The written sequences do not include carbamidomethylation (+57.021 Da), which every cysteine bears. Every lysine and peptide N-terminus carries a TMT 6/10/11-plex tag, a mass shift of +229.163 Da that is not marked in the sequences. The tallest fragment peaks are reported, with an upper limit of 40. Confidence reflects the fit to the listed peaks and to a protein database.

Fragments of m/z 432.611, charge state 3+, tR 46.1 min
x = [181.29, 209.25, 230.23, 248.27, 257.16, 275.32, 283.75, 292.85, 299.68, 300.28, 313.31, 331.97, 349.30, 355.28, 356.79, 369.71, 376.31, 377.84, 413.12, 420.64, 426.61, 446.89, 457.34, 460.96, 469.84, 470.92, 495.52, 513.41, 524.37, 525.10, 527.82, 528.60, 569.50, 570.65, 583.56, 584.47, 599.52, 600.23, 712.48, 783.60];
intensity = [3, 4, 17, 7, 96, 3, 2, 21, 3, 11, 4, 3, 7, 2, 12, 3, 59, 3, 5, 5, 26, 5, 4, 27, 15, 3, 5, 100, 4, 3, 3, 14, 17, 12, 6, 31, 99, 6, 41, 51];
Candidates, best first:
1) QLQLHAK [moderate]
2) QLQLAHK [very low]
The peaks leave doubt about the order of one residue pair.
Neutral mass: 1294.811 Da
Annotated peaks, assuming the first:
y(1): 376.31
y(3): 584.47
y(3) 2+: 292.85
y(4) 2+: 349.30
y(6) 2+: 469.84
b(3): 599.52
b(3) 2+: 300.28
b(4): 712.48
b(4) 2+: 356.79
b(6) 2+: 460.96
precursor-H2O 3+: 426.61

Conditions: The origin of the sample is Mus musculus. Experimental condition: strain: Diversity Outbred; material: heart; mixed in run: 10 mice of ages 6, 12 and 18 months, both sexes. Proteolysis was carried out with trypsin. Instrument: Orbitrap Fusion; fragmentation: CID. Fragment m/z values are accurate only to about 0.5.